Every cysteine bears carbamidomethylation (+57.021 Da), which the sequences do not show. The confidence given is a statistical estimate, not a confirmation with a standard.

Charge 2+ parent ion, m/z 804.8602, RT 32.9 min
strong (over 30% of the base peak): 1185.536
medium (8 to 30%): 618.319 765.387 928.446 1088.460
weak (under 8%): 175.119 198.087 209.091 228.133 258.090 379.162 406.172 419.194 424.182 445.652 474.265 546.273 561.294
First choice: [Gln->pyro-Glu]-QPAGSPCYFGSPTTR
Assignment confidence: 0.99
Backbone bonds with an ion: 8 of 14 | Order taken from the database: Q1-P2, A3-S5, P6-C7, P12-T14
Fragment ions: 175.119 -> y1 | 209.091 -> b2 | 258.090 -> internal-PC | 406.172 -> b5-H2O | 424.182 -> b5 | 474.265 -> y4 | 561.294 -> y5 | 618.319 -> y6 | 765.387 -> y7 | 928.446 -> y8 | 1185.536 -> y10

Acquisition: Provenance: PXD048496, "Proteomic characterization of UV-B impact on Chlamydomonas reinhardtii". The sample was obtained from Chlamydomonas reinhardtii. Enzymatic digestion was performed using trypsin. Instrument | Q Exactive HF.